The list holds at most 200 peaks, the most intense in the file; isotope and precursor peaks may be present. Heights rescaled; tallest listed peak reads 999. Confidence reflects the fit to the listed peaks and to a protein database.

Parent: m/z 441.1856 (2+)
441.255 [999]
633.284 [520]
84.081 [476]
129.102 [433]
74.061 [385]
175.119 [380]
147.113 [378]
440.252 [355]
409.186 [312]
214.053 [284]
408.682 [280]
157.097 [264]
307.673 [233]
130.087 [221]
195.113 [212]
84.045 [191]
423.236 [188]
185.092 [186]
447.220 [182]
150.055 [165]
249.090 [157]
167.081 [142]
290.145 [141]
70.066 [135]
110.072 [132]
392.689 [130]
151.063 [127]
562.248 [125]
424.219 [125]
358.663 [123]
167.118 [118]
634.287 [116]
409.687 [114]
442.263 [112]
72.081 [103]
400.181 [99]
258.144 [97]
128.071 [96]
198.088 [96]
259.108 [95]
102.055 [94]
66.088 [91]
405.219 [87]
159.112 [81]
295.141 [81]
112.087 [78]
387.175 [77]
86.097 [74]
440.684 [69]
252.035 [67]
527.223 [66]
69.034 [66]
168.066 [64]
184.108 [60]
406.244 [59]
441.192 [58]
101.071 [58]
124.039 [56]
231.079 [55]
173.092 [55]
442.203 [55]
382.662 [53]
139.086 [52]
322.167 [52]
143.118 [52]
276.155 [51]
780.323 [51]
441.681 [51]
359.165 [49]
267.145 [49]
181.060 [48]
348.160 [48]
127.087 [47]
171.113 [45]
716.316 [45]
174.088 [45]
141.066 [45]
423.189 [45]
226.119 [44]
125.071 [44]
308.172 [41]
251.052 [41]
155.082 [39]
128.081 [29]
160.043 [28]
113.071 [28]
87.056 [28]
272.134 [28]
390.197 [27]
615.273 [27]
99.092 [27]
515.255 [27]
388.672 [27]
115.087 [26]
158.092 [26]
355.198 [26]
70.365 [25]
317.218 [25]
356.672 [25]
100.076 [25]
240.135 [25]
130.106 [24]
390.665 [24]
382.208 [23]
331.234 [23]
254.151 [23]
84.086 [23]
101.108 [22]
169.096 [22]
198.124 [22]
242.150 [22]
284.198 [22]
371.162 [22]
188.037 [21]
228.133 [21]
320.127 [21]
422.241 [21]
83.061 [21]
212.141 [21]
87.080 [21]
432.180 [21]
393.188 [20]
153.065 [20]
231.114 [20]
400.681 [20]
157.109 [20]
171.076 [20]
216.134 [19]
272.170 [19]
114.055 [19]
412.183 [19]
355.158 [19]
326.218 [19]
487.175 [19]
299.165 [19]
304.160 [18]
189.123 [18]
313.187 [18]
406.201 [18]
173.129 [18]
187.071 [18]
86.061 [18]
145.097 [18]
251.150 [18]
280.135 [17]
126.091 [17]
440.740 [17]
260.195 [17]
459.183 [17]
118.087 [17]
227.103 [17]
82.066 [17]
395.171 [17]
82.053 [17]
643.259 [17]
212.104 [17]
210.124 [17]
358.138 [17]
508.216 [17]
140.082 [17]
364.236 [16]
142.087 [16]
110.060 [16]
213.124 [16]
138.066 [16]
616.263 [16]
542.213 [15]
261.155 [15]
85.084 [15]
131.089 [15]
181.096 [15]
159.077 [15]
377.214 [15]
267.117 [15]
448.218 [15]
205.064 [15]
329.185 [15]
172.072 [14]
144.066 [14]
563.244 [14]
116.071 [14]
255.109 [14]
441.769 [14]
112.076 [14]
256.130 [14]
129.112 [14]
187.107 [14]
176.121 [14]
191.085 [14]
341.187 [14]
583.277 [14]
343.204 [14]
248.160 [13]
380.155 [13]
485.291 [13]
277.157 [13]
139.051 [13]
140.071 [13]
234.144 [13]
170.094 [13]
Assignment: TM[+15.9949]ADGNEK
Assignment confidence: 99%
Molecular formula: C33H56N10O16S
Calculated monoisotopic mass: 880.3596 Da
Cleavages seen: 7 of 7
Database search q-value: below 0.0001
Taxon: Homo sapiens
Order not fixed by the main ion series: none
Peaks accounted for: y1 (147.11), y2 (276.16), y3 (390.20), y4 (447.22), y5 (562.25), y6 (633.28), y7 (780.32), y7^2+ (390.67), b2 (249.09), b3 (320.13), y1-H2O (129.10), y1-NH3 (130.09), y2-H2O (258.14), y6-H2O (615.27), y6-NH3 (616.26), y7-CH4SO (716.32), y7-CH4SO^2+ (358.66), b2-CH4SO (185.09), b2-H2O (231.08), b3-CH4SO (256.13), a1 (74.06), parent-CH4SO^2+ (409.19), parent-H2O^2+ (432.18), int(ADGN) (358.14), imm(E-H2O) (84.05), imm(K-NH3) (84.08), imm(N) (87.06), imm(K) (101.11), imm(E) (102.06), imm(K-NH3) isotope (85.08), y1-H2O isotope (130.11), y1-NH3 isotope (131.09), y2 isotope (277.16), y7-CH4SO^2+ isotope (359.17), parent-CH4SO^2+ isotope (409.69), y6 isotope (634.29)

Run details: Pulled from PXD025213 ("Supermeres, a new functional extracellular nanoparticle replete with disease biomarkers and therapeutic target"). The sample is from Homo sapiens. Ultracentrifugation and iodixanol gradient isolation, RIPA lysis, SDS-PAGE gel run-in, in-gel trypsin digestion, C18 nanoLC 180 min gradient, Q Exactive Plus data-dependent MS/MS. Proteins were digested with trypsin. For these measurements the instrument was Q Exactive Plus and fragmentation was done by HCD.